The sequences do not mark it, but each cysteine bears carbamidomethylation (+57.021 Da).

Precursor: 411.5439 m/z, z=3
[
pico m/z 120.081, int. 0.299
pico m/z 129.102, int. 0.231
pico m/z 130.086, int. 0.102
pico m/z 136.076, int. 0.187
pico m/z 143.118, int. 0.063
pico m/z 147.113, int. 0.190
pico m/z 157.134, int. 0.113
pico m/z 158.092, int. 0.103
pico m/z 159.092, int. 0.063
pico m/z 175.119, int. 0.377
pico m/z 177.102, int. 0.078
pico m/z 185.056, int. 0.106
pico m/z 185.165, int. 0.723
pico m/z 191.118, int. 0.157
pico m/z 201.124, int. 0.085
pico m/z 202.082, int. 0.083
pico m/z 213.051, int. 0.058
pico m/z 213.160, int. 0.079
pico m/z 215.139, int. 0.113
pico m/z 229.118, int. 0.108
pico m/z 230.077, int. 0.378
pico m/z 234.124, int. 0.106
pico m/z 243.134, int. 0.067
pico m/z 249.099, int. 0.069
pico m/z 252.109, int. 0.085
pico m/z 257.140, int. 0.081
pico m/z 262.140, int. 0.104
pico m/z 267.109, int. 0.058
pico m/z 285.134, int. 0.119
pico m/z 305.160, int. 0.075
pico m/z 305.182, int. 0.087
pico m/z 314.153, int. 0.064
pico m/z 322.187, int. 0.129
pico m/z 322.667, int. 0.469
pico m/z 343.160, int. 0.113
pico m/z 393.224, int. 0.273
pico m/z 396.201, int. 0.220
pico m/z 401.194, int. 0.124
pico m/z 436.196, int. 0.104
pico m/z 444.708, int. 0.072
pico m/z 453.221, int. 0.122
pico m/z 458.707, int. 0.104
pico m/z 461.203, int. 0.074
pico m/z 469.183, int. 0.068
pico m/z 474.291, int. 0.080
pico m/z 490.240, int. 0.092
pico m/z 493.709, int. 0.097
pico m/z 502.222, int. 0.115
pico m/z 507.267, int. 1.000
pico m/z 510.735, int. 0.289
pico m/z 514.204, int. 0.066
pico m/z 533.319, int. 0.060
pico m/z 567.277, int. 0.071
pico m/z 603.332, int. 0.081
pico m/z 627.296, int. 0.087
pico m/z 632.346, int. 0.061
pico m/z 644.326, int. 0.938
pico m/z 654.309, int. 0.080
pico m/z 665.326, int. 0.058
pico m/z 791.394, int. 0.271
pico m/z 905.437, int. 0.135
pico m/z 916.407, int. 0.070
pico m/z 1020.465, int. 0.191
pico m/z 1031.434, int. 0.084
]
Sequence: VIDNFHNAFR
How sure: near certain, 99%
Modified residues: none | Chemical formula: C56H81N17O15 | Calculated mass: 1231.6098 Da | Organism: Homo sapiens | Stretches of unproven order: none
Identified fragments:
immonium F 120.081
y1-NH3 158.092
y1 175.119
a2 185.165
internal ID-CO 201.124
internal DN-CO 202.082
b2 213.160
internal ID 229.118
internal DN 230.077
internal HN 252.109
internal FH-CO 257.140
internal FH 285.134
y2-NH3 305.160
y5-NH3++ 314.153
y2 322.187
y5++ 322.667
internal IDN 343.160
y3 393.224
y6++ 396.201
y7-NH3++ 444.708
y7++ 453.221
y4-NH3 490.240
y8-NH3++ 502.222
y4 507.267
y8++ 510.735
internal DNFH 514.204
y9++ 567.277
y5-NH3 627.296
y5 644.326
y6 791.394
y7 905.437
y8 1020.465

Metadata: Biological source: Homo sapiens. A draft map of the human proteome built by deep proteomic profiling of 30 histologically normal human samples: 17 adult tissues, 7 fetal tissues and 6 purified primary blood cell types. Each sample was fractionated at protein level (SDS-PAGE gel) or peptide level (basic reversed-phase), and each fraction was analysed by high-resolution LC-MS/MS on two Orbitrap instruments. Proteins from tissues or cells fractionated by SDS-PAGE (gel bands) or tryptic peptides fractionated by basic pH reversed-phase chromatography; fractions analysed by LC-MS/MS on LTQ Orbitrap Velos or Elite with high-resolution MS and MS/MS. Sample details: clinical group: histologically normal; time: adult; material: monocytes; extract: basic reversed-phase peptide fractionation; method: basic reversed-phase fractionation, LTQ Orbitrap Elite; fraction: 17. These are HCD spectra.